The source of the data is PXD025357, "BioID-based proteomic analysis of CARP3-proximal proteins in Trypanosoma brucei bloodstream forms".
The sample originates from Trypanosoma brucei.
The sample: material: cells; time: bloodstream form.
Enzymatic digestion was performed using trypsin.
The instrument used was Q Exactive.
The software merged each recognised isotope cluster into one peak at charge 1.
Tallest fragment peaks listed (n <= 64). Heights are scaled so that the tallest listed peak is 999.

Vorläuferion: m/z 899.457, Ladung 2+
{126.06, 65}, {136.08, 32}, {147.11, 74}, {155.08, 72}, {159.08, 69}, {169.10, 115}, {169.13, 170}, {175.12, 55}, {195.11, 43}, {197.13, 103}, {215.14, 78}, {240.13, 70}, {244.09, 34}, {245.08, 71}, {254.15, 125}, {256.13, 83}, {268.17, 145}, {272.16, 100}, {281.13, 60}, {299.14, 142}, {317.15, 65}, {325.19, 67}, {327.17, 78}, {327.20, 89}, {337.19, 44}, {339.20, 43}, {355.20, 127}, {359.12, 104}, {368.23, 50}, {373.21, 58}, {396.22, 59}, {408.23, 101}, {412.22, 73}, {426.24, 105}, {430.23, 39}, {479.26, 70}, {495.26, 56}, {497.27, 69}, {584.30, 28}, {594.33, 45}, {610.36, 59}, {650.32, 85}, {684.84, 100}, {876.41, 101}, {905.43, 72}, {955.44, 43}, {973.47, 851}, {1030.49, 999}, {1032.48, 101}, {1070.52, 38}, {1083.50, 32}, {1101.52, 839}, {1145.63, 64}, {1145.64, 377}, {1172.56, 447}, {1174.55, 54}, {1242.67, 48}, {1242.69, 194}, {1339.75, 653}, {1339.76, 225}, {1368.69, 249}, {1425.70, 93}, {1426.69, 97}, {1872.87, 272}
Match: SAITGPVAAGPPEC(pam)ESIK, probability 70%
Observed mass: 1796.899 Da
Labelled peaks: 147.11 -> y1, 155.08 -> int. GP, 159.08 -> b2, 169.13 -> int. PV-28, 195.11 -> int. PP, 197.13 -> int. PV, 215.14 -> int. IT, 254.15 -> b3-18, 256.13 -> int. TGP, 268.17 -> int. PVA, 272.16 -> b3, 325.19 -> int. GPVA, 339.20 -> int. PVAA, 355.20 -> b4-18, 373.21 -> b4, 396.22 -> int. PVAAG, 412.22 -> b5-18, 430.23 -> b5, 650.32 -> y5, 684.84 -> y13(2+), 876.41 -> y7, 973.47 -> y8, 1030.49 -> y9, 1101.52 -> y10, 1172.56 -> y11, 1368.69 -> y13, 1425.70 -> y14